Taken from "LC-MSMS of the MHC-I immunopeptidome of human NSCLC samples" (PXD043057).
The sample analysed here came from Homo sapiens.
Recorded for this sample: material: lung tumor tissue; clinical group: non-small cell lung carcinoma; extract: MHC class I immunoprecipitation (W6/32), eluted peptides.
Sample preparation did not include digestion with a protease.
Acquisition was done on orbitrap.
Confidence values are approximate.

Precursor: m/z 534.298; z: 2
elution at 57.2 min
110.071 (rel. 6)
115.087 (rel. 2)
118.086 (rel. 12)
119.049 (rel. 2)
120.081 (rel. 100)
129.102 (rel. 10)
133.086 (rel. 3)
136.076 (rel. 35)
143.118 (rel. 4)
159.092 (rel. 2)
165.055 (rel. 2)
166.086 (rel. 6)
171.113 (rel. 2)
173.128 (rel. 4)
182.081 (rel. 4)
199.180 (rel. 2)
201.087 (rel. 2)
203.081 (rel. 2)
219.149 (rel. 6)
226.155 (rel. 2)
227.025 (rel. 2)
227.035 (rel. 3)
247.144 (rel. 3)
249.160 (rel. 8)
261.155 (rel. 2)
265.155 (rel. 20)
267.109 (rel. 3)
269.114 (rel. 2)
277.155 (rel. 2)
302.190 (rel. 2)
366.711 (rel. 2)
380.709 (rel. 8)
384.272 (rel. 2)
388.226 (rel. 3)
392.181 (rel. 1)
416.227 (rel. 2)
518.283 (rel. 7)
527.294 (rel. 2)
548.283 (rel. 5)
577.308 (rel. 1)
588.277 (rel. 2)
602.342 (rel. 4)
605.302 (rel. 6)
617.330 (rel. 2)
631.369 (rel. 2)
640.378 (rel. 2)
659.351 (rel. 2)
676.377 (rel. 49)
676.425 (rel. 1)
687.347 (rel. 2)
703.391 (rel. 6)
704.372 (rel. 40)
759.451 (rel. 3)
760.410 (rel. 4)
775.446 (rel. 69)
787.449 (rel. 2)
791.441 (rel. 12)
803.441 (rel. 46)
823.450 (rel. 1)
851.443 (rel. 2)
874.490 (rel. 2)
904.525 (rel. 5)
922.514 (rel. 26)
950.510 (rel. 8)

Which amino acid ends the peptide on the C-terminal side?
The residue is valine (V).

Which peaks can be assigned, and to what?
118.086 y1, 120.081 Imm-F, 136.076 Imm-Y, 247.144 y2-H2O, 249.160 a2, 265.155 y2, 277.155 b2, 392.181 b3, 548.283 b4, 577.308 a5, 588.277 b5-NH3, 605.302 b5, 676.377 a6, 687.347 b6-NH3, 704.372 b6, 775.446 a7, 791.441 y7, 803.441 b7, 904.525 y8, 922.514 a8, 950.510 b8

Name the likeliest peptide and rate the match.
YIDRGVVFV [99%]

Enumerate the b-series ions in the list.
b2, b3, b4, b5, b6, b7 and b8.

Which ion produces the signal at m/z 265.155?
It is y2 at m/z 265.155: the last 2 residues (FV), charge 1+.